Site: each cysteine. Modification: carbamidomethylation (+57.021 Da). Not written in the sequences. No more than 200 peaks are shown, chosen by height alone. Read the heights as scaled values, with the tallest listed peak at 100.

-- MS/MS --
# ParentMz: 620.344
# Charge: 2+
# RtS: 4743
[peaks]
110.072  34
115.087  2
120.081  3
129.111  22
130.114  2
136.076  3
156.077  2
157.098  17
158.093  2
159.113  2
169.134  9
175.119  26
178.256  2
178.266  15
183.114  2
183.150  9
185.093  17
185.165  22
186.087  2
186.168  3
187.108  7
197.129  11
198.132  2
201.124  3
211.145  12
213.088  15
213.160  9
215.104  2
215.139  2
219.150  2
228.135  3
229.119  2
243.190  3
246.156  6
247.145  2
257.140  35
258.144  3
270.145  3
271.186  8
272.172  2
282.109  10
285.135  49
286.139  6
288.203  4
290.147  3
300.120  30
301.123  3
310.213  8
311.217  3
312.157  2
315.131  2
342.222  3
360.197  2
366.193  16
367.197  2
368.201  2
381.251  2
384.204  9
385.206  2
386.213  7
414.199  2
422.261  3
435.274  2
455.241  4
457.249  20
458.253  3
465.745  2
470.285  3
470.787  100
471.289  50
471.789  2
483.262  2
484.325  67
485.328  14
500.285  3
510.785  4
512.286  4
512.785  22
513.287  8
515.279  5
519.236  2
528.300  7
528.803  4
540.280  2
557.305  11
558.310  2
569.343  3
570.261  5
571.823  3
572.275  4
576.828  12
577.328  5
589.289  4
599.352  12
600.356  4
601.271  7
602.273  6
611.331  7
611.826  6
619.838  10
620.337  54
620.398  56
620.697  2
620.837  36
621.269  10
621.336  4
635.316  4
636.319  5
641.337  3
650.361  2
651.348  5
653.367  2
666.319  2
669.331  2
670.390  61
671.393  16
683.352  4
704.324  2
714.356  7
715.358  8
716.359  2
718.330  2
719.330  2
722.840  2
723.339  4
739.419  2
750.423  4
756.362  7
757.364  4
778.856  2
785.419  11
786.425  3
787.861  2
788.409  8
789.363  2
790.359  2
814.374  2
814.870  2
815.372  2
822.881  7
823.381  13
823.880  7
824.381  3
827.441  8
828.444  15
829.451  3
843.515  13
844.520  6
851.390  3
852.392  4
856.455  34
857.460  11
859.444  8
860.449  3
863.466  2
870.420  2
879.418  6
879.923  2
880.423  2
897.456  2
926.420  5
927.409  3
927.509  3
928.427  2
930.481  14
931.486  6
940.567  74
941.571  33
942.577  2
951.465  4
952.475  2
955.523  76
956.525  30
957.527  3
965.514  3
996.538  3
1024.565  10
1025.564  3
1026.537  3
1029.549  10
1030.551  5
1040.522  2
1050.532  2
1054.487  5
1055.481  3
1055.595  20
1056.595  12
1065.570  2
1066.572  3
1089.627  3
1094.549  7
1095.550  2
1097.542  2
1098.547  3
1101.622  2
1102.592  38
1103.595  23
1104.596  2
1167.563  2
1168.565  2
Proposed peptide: PLVAAHSEFLR (80%)
Interpreted peaks: 110.072 is imm(H); 120.081 is imm(F); 158.093 is y1-NH3; 175.119 is y1; 183.150 is a2; 211.145 is b2; 288.203 is y2; 310.213 is b3; 311.217 is b3 isotope; 381.251 is b4; 435.274 is y3; 465.745 is y8^2+; 515.279 is y9^2+; 571.823 is y10^2+; 651.348 is y5; 788.409 is y6; 859.444 is y7; 860.449 is y7 isotope; 930.481 is y8; 931.486 is y8 isotope; 1029.549 is y9; 1030.551 is y9 isotope; 1065.570 is b10

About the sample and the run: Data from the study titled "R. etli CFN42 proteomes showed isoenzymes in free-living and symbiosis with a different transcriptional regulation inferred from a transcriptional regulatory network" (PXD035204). The sample was sourced from Rhizobium etli CFN 42. Sample details: strain: CFN42; material: free-living cells; setting: free-living culture; time: 6 h growth; medium: minimal medium with ammonium chloride and succinate. The peptides result from digestion with trypsin. Fragmentation by HCD; spectra measured on LTQ.